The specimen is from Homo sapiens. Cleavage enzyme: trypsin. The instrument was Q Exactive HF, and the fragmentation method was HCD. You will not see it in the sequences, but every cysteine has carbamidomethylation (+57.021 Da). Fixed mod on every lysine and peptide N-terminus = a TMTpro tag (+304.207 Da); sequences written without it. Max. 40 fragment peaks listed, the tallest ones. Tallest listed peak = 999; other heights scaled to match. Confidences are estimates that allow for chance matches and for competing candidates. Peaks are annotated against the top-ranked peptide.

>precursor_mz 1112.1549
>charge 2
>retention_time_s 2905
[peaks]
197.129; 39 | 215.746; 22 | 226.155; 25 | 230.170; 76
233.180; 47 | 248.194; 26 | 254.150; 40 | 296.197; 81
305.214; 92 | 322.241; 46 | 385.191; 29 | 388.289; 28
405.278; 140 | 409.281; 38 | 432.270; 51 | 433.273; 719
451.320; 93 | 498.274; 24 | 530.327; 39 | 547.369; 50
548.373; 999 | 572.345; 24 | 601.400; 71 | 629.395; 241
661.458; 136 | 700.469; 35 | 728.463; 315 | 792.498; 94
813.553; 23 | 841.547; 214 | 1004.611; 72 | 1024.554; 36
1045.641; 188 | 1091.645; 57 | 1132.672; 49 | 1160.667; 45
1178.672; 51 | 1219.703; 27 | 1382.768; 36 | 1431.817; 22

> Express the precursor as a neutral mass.
Neutral mass = 2 × (m/z − 1.00728) = 2222.295 Da.

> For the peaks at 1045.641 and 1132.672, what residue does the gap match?
The match is serine (S): gap 87.031, residue mass 87.032.

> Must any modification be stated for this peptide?
No, none.

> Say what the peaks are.
| m/z | ion |
|---|---|
| 451.32 | y1 |
| 548.37 | y2 |
| 661.46 | y3 |
| 792.50 | y4 |
| 1045.64 | y7 |
| 1132.67 | y8 |
| 1219.70 | y9 |
| 1382.77 | y10 |
| 433.27 | b1 |
| 530.33 | b2 |
| 629.40 | b3 |
| 728.46 | b4 |
| 841.55 | b5 |
| 1004.61 | b6 |
| 1091.65 | b7 |
| 1178.67 | b8 |
| 1431.82 | b11 |
| 1160.67 | b8-H2O |
| 405.28 | a1 |
| 601.40 | a3 |
| 700.47 | a4 |
| 813.55 | a5 |
| 197.13 | internal-PV |
| 254.15 | internal-PGV |
| 296.20 | internal-PVV |
| 385.19 | internal-PGVM |
| 409.28 | internal-PVVI |
| 498.27 | internal-PGVML |
| 572.35 | internal-PVVIY |
| 305.21 | cleaved tag |

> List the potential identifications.
QPVVIYSSPGVMLPK - 0.99